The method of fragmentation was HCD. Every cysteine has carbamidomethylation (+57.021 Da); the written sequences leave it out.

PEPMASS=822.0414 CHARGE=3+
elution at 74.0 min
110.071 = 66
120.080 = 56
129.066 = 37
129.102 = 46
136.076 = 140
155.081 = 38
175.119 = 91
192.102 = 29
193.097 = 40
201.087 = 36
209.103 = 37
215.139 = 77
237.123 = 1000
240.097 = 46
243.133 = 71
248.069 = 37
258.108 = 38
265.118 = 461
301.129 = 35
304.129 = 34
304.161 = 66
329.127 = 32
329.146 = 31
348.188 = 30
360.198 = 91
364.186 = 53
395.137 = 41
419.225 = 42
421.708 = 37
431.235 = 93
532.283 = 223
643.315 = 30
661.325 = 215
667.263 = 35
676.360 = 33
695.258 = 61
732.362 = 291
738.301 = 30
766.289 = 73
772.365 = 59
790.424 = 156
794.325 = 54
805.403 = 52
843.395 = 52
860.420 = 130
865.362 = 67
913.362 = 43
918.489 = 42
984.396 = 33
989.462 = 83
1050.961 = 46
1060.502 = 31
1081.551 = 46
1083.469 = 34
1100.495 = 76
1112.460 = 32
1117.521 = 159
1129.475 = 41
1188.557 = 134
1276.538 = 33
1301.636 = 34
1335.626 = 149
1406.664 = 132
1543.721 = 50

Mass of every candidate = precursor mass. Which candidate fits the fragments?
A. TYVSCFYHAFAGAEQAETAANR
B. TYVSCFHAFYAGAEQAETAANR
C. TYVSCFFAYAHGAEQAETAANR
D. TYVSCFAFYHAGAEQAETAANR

TYVSCFYHAFAGAEQAETAANR, choice A.

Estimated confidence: 0.99
Peaks accounted for: y1 = 175.119 | y3 = 360.198 | y4 = 431.235 | y5 = 532.283 | y6 = 661.325 | y7 = 732.362 | y8 = 860.420 | y9 = 989.462 | y10 = 1060.502 | y11 = 1117.521 | y12 = 1188.557 | y13 = 1335.626 | y14 = 1406.664 | y15 = 1543.721 | y15^2 = 772.365 | y19^2 = 1050.961 | y20^2 = 1100.495 | b2 = 265.118 | b3 = 364.186 | b9 = 1129.475 | b10 = 1276.538 | y6-H2O = 643.315 | y8-NH3 = 843.395 | y8-H2O^2 = 421.708 | a2 = 237.123 | int AG = 129.066 | int AE = 201.087 | int HA = 209.103 | int EQ-H2O = 240.097 | int SC = 248.069 | int EQ = 258.108 | int YH = 301.129 | int AEQ = 329.146 | int SCF = 395.137 | imm H = 110.071 | imm F = 120.080 | imm Y = 136.076